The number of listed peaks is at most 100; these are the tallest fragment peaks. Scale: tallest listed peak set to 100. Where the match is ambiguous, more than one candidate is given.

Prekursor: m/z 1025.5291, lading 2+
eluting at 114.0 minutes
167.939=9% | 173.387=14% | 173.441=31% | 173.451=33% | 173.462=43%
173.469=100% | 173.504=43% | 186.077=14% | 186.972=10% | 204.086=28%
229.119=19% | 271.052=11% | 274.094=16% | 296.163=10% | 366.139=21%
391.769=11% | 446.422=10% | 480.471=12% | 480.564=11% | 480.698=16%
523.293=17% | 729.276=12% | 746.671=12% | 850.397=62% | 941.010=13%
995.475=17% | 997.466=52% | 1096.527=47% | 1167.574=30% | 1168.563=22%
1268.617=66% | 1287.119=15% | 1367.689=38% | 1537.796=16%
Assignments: 523.29 -> y4, 850.40 -> y7 +PDD, 997.47 -> y8 +F, 1096.53 -> y9 +V, 1167.57 -> y10 +A, 1268.62 -> y11 +T, 1367.69 -> y12 +V, 1537.80 -> y14 +GL, 296.16 -> b3-H2O
Proposed sequence: EALAQGLVTAVFPDDTFQK
Estimated probability: 90%
Formula: C93H144N22O30; Calculated monoisotopic mass: 2049.0419 Da; Intensity explained: 38%; Cleavages seen: 8 of 18; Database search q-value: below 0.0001; Neutral mass: 2049.044 Da

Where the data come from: This sample is of Sus scrofa origin. The sample: material: vocal fold; treatment: decellularized. Digestion protease: trypsin. The data come from Orbitrap Fusion.